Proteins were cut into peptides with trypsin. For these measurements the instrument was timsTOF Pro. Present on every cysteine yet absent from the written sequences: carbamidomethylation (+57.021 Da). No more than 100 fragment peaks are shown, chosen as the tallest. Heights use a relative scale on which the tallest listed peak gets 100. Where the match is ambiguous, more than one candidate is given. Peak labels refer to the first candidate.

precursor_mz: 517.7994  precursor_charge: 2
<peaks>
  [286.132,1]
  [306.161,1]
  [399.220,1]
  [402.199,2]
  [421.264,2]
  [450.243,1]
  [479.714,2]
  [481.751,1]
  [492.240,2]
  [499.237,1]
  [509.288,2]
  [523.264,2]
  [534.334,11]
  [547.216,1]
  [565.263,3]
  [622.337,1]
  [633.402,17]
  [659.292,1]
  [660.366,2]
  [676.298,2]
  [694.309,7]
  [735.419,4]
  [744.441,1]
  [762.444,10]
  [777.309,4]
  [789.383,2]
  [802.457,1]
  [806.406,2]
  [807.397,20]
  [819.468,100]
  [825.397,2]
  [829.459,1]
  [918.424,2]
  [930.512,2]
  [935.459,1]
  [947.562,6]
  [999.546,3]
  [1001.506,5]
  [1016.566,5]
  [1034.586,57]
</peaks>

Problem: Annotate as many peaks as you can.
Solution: y3 421.264 | y4 534.334 | y5 633.402 | y6 762.444 | y7 819.468 | y8 947.562 | b4 402.199 | y6-H2O 744.441 | y7-NH3 802.457 | prec-NH3^2 509.288 | int. GEVL 399.220

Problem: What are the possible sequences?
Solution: SKGEVLVFR (0.99)
Probably co-isolated: TQLEDFQR, charge 2, m/z 518.75; its peaks: y3 450.243 | y5 694.309 | y6 807.397 | y7 935.459